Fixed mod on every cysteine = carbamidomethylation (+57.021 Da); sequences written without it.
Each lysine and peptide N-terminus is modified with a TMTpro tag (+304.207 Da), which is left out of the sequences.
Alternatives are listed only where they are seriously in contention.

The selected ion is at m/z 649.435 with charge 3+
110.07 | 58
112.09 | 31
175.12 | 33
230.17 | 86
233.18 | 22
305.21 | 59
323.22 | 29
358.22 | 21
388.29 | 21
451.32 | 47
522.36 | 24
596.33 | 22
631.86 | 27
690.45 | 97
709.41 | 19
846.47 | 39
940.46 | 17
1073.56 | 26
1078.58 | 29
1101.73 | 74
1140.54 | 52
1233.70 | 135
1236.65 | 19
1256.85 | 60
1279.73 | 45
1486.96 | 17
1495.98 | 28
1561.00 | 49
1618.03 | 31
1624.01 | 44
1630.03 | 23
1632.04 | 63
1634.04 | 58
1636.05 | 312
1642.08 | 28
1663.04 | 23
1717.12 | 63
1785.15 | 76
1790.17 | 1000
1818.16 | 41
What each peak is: {"305.21": "cleaved tag", "451.32": "y1", "522.36": "y2", "690.45": "y4", "1256.85": "b3", "1495.98": "b6"}
Peptide call: SKKPAAK
Chance of being right: 90%
Alternative assignments: none in contention
PTMs: only the fixed ones | Chemical formula: C64[13C]28H160N14[15N]8O21 | Calculated monoisotopic mass: 1945.2831 Da | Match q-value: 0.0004 | From protein: Histone H1-like (LOC103053111, A0A9F2RDT6) | Position in protein: 127-133 | Taxon: Python bivittatus | Neutral mass: 1945.283 Da | Residues the ladder does not order: S1-K3, P4-A5

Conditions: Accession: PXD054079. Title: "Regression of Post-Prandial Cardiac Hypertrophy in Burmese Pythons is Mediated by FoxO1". Material from Python bivittatus was analysed. Sample conditions: material: heart ventricle tissue; mixed: pooled feeding timepoints (TMT multiplex). The protease here was trypsin. The instrument was Q Exactive HF-X. Fragment peaks have been charge-reduced to 1+ wherever their charge could be determined.